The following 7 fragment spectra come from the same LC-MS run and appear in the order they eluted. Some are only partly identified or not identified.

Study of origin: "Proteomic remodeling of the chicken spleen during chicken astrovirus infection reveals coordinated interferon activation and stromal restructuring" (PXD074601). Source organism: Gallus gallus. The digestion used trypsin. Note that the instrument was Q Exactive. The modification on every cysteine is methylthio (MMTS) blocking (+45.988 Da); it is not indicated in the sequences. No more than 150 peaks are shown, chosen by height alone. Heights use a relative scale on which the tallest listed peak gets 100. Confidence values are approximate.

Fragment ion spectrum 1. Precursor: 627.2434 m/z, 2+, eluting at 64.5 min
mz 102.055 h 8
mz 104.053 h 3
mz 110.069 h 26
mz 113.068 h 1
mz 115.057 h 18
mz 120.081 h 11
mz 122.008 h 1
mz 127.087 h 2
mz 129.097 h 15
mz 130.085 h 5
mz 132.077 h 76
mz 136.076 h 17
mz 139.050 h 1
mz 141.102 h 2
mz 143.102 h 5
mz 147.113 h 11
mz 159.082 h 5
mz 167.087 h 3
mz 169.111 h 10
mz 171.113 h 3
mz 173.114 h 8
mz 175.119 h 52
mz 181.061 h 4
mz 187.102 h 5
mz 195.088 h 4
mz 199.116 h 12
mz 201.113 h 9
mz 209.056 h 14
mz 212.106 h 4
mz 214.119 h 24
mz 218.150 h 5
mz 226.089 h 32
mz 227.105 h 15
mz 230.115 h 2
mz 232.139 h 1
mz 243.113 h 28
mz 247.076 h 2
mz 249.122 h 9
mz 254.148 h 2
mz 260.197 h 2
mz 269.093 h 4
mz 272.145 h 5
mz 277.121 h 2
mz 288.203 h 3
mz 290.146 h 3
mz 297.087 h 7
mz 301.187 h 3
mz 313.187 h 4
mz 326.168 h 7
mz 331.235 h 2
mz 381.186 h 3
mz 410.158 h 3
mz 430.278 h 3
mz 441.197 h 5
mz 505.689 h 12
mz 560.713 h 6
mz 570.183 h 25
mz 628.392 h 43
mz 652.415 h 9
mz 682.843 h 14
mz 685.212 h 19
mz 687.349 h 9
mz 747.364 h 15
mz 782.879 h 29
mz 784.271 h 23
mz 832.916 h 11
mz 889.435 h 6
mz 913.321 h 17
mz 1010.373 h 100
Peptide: NQPEVDMCDR with an M+1 precursor (0.99)
Bond coverage: 7 of 9 | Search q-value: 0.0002 | Residues the ladder does not order: N1-Q2, M7-C8
Annotation:
| m/z | ion |
|---|---|
| 102.055 | E immonium |
| 104.053 | M immonium |
| 175.119 | y1+ |
| 290.146 | y2+ |
| 441.197 | int(PEVD) |
| 505.689 | y8++ |
| 560.713 | y9-H2O++ |
| 570.183 | y4+ |
| 685.212 | y5+ |
| 784.271 | y6+ |
| 913.321 | y7+ |
| 1010.373 | y8+ |

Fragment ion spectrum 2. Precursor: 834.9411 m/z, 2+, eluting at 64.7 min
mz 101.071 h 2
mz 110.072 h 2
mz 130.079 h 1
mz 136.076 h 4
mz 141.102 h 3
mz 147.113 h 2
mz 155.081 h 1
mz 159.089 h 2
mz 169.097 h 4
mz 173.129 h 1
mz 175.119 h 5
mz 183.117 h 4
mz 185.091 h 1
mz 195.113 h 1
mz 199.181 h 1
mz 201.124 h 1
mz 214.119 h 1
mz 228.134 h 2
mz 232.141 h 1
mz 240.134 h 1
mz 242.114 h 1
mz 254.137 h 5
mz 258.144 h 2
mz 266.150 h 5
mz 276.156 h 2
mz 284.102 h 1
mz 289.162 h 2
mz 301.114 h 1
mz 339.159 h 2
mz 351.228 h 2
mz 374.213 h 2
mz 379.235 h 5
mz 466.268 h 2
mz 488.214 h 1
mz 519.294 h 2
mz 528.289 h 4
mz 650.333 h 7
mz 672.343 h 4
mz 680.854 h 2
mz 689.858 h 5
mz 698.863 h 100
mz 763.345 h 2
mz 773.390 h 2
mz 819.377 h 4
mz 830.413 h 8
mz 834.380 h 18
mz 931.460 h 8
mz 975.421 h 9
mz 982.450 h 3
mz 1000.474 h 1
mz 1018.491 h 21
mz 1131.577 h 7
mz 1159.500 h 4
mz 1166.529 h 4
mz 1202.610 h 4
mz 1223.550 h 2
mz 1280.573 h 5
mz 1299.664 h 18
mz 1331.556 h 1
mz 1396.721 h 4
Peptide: LSAPPALSTGTGSPAAGGR with an M+1 precursor (0.99)
Bond coverage: 14 of 18 | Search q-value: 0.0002 | Residues the ladder does not order: L1-S2, G12-S13, P14-A16
Annotation:
| m/z | ion |
|---|---|
| 141.102 | int(AP-CO) |
| 169.097 | int(AP) |
| 173.129 | a2+ |
| 175.119 | y1+ |
| 185.091 | int(SP) |
| 195.113 | int(PP) |
| 201.124 | b2+ |
| 232.141 | y2+ |
| 240.134 | int(PAA) |
| 242.114 | int(GSP) |
| 266.150 | int(APP) |
| 289.162 | y3+ |
| 379.235 | int(PPAL) |
| 466.268 | b5+ |
| 519.294 | b6-H2O+ |
| 528.289 | y6+ |
| 650.333 | y15++ |
| 672.343 | y8+ |
| 689.858 | y16-H2O++ |
| 698.863 | y16++ |
| 773.390 | y9+ |
| 830.413 | y10+ |
| 931.460 | y11+ |
| 1000.474 | y12-H2O+ |
| 1018.491 | y12+ |
| 1131.577 | y13+ |
| 1202.610 | y14+ |
| 1299.664 | y15+ |
| 1396.721 | y16+ |

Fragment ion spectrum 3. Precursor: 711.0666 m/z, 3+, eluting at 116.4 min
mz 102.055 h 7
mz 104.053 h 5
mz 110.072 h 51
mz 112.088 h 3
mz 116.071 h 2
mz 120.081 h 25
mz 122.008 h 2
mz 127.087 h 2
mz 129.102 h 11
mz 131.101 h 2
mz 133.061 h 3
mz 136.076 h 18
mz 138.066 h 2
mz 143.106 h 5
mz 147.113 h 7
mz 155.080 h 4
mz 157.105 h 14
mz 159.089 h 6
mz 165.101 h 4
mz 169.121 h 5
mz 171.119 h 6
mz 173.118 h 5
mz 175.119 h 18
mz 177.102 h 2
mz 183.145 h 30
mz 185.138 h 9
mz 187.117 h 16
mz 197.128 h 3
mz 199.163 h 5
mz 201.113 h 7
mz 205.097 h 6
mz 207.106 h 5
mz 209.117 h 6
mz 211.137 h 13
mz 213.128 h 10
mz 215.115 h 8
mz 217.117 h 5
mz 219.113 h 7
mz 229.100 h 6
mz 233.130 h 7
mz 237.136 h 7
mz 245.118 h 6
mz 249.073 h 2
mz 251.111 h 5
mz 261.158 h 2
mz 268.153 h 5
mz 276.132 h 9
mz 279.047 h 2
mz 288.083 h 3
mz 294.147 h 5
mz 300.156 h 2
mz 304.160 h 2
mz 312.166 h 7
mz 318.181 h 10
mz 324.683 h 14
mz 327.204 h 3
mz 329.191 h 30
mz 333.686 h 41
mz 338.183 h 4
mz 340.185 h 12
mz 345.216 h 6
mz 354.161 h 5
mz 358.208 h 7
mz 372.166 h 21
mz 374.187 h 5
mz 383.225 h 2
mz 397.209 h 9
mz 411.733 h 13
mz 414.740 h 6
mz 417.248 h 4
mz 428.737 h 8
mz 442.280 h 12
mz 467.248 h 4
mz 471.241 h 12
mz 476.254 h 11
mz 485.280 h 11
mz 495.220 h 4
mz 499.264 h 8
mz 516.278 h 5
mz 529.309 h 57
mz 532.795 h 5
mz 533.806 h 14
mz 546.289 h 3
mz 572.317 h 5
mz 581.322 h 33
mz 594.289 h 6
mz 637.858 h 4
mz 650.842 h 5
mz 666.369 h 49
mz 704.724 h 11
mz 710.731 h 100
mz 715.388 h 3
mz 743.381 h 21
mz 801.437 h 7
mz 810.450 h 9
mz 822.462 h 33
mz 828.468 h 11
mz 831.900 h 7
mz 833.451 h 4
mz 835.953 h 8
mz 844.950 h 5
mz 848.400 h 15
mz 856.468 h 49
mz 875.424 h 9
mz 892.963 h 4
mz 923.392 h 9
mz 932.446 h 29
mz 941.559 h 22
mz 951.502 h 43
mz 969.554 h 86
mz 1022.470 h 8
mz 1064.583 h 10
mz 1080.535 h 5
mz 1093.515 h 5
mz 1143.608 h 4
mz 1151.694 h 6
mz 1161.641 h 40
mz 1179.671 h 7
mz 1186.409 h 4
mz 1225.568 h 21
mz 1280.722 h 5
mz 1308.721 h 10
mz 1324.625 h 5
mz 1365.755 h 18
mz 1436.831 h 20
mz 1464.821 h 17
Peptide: DVQRPFLLPIEGVHSIPGR with an M+1 precursor (0.99)
Bond coverage: 13 of 18 | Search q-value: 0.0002 | Residues the ladder does not order: D1-R4, P5-F6, P17-G18
Annotation:
| m/z | ion |
|---|---|
| 102.055 | E immonium |
| 110.072 | H immonium |
| 112.088 | R-NH3 immonium |
| 120.081 | F immonium |
| 127.087 | int(PG-CO) |
| 155.080 | int(PG) |
| 165.101 | y3++ |
| 175.119 | y1+ |
| 213.128 | y4-NH3++ |
| 215.115 | y2-NH3+ |
| 237.136 | int(VH) |
| 261.158 | int(FL) |
| 300.156 | int(IEG) |
| 312.166 | y3-NH3+ |
| 324.683 | y6-H2O++ |
| 329.191 | y3+ |
| 333.686 | y6++ |
| 338.183 | int(HSI) |
| 340.185 | int(PIE) |
| 383.225 | y7++ |
| 397.209 | int(PIEG) |
| 411.733 | y8++ |
| 428.737 | b7++ |
| 442.280 | y4+ |
| 467.248 | y9-H2O++ |
| 476.254 | y9++ |
| 485.280 | b8++ |
| 499.264 | b4+ |
| 529.309 | y5+ |
| 532.795 | y10++ |
| 533.806 | b9++ |
| 572.317 | y11-H2O++ |
| 581.322 | y11++ |
| 637.858 | y12++ |
| 666.369 | y6+ |
| 704.724 | p-H2O+++ |
| 710.731 | p+++ |
| 715.388 | a6+ |
| 743.381 | b6+ |
| 801.437 | b14++ |
| 822.462 | y8+ |
| 828.468 | a7+ |
| 835.953 | b15-H2O++ |
| 844.950 | b15++ |
| 856.468 | b7+ |
| 941.559 | a8+ |
| 951.502 | y9+ |
| 969.554 | b8+ |
| 1064.583 | y10+ |
| 1161.641 | y11+ |
| 1308.721 | b11+ |
| 1365.755 | b12+ |
| 1436.831 | a13+ |
| 1464.821 | b13+ |

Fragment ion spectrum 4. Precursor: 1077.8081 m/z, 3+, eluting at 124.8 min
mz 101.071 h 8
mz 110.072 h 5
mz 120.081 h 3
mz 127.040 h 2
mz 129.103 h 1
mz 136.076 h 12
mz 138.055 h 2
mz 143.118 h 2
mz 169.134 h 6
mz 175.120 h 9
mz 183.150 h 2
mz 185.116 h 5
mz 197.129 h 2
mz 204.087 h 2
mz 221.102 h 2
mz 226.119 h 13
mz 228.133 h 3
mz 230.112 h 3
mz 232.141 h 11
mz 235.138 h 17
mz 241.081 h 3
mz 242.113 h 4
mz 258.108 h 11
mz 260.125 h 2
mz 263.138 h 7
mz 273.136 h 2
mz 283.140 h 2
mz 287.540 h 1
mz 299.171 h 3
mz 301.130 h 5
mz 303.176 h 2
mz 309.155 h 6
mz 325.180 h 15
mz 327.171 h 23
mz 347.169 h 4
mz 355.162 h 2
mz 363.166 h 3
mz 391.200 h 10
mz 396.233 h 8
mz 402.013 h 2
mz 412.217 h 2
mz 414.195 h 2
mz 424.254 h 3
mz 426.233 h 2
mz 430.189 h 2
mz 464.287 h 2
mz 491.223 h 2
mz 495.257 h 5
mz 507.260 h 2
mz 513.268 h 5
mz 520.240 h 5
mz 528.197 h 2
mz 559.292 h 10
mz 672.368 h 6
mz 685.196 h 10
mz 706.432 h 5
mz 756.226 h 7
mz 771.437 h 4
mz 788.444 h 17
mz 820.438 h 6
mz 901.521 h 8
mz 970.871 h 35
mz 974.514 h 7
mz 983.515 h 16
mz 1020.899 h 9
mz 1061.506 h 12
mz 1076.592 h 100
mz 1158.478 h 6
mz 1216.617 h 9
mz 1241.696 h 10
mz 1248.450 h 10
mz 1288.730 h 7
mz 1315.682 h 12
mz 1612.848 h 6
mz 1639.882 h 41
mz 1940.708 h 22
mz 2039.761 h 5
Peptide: YVQEPVQAYIVPSGDAHQSEYIAPCDCR with an M+1 precursor (0.90)
Bond coverage: 9 of 27 | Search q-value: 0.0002 | Residues the ladder does not order: Y1-V2, P5-A8, Y9-V11, P12-Q18, S19-I22, P24-C27
Annotation:
| m/z | ion |
|---|---|
| 101.071 | Q immonium |
| 110.072 | H immonium |
| 136.076 | Y immonium |
| 175.120 | y1+ |
| 242.113 | int(PSG) |
| 263.138 | b2+ |
| 299.171 | int(VQA) |
| 355.162 | int(QEP) |
| 363.166 | int(QAY) |
| 391.200 | b3+ |
| 520.240 | b4+ |
| 672.368 | int(PVQAYI) |
| 685.196 | y5+ |
| 756.226 | y6+ |
| 970.871 | y17++ |
| 1061.506 | b9-NH3+ |
| 1158.478 | y20++ |
| 1248.450 | y10+ |
| 1940.708 | y17+ |

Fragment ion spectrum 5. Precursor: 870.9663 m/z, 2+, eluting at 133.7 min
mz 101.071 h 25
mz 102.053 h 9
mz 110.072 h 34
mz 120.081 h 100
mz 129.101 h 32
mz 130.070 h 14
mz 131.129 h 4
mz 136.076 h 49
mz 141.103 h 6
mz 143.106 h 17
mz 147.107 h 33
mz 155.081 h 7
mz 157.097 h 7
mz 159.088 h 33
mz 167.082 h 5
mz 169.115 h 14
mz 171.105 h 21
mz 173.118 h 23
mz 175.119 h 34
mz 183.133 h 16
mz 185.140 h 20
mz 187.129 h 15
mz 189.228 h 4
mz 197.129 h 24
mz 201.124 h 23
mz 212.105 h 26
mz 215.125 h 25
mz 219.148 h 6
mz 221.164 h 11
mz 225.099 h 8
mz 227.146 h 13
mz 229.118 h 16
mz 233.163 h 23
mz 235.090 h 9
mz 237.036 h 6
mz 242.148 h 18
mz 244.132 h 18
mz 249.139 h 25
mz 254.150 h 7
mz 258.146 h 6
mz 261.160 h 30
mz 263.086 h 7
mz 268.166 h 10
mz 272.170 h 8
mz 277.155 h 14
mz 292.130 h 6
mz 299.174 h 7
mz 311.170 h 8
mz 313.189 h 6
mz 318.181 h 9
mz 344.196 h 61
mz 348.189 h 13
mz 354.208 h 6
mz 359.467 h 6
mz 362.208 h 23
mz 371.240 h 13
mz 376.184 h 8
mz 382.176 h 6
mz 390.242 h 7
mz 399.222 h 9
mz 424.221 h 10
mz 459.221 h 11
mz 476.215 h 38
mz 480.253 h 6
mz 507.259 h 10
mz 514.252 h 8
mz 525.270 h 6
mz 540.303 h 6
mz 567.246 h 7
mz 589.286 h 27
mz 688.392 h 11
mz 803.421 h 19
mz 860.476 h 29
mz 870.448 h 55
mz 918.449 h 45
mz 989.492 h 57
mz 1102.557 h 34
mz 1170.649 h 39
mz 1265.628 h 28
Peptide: LSFVGELGWELHVPR with an M+2 precursor (0.60)
Annotation:
| m/z | ion |
|---|---|
| 110.072 | H immonium |
| 120.081 | F immonium |
| 159.088 | W immonium |
| 175.119 | y1+ |
| 201.124 | b2+ |
| 272.170 | y2+ |
| 348.189 | b3+ |
| 354.208 | y3-NH3+ |
| 371.240 | y3+ |
| 399.222 | int(VGEL) |
| 803.421 | b8+ |
| 989.492 | b9+ |

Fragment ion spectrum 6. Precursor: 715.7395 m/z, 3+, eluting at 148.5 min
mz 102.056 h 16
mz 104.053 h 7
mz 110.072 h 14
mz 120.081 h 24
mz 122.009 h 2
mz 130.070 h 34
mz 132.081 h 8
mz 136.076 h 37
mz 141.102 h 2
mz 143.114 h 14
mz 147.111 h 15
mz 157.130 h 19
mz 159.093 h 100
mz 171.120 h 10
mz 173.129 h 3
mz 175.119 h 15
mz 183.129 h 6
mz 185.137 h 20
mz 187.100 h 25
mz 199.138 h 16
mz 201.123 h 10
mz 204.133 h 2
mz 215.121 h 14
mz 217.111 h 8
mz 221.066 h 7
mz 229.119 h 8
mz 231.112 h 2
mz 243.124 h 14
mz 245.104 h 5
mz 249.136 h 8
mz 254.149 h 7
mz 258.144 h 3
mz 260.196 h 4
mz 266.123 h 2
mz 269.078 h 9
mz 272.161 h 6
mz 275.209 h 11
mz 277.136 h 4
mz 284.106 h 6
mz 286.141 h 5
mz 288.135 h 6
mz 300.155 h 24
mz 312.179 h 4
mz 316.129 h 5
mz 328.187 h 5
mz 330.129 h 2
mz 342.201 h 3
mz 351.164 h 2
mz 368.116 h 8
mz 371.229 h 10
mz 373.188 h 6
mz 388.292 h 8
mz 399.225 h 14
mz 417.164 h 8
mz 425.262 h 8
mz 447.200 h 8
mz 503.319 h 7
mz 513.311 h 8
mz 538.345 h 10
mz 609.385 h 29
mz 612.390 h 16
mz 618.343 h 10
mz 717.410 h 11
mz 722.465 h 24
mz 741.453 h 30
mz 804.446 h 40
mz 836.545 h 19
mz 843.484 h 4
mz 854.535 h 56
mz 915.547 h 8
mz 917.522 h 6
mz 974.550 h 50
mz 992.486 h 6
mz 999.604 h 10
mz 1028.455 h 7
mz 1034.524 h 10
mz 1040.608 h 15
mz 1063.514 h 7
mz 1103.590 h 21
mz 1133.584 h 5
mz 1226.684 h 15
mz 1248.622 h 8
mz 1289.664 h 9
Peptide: KGLTLVEIWEGLSVDDIKK with an M+2 precursor (0.99)
Bond coverage: 12 of 18 | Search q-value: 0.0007 | Residues the ladder does not order: K1-E7
Annotation:
| m/z | ion |
|---|---|
| 102.056 | E immonium |
| 141.102 | b3-H2O++ |
| 147.111 | y1+ |
| 159.093 | W immonium |
| 254.149 | int(GLT-H2O) |
| 258.144 | int(GLS) |
| 272.161 | int(GLT) |
| 275.209 | y2+ |
| 300.155 | int(EGL) |
| 330.129 | int(VDD) |
| 342.201 | int(LVE) |
| 371.229 | b7++ |
| 388.292 | y3+ |
| 417.164 | int(SVDD) |
| 503.319 | y4+ |
| 618.343 | y5+ |
| 717.410 | y6+ |
| 741.453 | b7+ |
| 804.446 | y7+ |
| 854.535 | b8+ |
| 917.522 | y8+ |
| 974.550 | y9+ |
| 1040.608 | b9+ |
| 1103.590 | y10+ |
| 1226.684 | b11+ |
| 1289.664 | y11+ |

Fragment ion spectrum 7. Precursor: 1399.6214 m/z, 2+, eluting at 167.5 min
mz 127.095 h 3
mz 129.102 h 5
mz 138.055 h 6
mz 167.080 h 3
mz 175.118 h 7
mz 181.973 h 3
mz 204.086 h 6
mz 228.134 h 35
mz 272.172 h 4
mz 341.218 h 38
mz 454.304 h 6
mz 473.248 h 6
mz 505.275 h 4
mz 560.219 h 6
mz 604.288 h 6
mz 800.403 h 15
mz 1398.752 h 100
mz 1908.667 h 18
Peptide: INLIYGTISDYCTEQSCPVMSGGPR with an M+2 precursor (0.90)
Bond coverage: 8 of 24 | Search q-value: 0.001 | Residues the ladder does not order: I1-N2, Y5-C17, P18-V19, S21-G23
Annotation:
| m/z | ion |
|---|---|
| 175.118 | y1+ |
| 228.134 | b2+ |
| 272.172 | y2+ |
| 341.218 | b3+ |
| 454.304 | b4+ |
| 473.248 | y5+ |
| 604.288 | y6+ |
| 800.403 | y8+ |